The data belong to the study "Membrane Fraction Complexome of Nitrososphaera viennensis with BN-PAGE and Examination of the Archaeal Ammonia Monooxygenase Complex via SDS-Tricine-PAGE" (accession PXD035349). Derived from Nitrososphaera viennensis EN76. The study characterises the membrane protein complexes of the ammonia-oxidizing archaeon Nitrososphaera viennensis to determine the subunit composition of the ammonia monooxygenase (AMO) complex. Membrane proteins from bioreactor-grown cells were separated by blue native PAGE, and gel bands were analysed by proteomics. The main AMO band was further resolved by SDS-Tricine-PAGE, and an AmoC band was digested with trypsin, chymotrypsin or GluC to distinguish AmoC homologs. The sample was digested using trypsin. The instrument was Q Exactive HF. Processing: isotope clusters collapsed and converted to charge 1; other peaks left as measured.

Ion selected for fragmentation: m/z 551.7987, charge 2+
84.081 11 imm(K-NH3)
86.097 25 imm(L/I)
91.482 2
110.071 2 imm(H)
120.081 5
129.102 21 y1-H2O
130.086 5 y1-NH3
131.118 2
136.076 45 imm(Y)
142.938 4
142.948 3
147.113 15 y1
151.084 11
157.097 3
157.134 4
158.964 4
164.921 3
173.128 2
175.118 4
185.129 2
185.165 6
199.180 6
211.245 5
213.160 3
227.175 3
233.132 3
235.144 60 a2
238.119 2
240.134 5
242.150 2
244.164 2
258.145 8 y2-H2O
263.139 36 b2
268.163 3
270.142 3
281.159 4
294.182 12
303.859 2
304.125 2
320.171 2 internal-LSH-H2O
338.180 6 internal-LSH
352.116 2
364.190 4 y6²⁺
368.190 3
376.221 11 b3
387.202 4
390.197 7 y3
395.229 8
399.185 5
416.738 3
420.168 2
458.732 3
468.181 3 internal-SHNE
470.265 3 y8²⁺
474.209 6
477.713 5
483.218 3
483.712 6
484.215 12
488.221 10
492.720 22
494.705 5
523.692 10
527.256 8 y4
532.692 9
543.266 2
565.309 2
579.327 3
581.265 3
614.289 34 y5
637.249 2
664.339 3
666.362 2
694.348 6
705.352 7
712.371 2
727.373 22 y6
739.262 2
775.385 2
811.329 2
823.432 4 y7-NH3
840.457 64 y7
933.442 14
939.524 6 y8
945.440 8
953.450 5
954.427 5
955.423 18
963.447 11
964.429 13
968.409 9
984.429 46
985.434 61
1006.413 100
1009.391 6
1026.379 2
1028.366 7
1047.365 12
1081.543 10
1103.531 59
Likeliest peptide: YVLLSHNEK - firm, 99%
Calculated mass: 1101.5819 Da; Precursor error: +0.9 ppm; Matched intensity: 38%; Cleavages seen: 7 of 8; Source protein: aspartate-semialdehyde dehydrogenase (asd, A0A060HJF8); Protein positions: 330-338